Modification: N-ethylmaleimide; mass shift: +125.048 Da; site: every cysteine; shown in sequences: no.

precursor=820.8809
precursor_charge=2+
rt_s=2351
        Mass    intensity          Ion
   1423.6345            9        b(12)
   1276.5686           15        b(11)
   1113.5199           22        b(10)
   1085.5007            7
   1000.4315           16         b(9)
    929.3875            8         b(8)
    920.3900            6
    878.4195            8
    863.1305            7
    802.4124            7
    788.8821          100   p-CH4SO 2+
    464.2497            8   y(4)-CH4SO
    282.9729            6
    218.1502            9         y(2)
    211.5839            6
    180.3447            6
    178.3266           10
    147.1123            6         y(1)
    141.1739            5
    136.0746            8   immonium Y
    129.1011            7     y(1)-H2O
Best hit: [Acetyl]-SAEQDRAEAIYM[Oxidation]AK
Reliability: probable
Calculated monoisotopic mass: 1639.7512 Da
Share of listed intensity explained: 76%
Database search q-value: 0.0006
Measured neutral mass: 1639.747 Da
Order not shown by the fragments: S1-E8

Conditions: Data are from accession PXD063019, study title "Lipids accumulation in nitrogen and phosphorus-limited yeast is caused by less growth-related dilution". Species in the dataset: Yarrowia lipolytica and Rhodotorula toruloides. The sample: strain: IFO0880; material: cells; method: label-free data-dependent acquisition, Orbitrap Fusion Lumos. The digest was prepared with trypsin. Method used for fragmentation: HCD.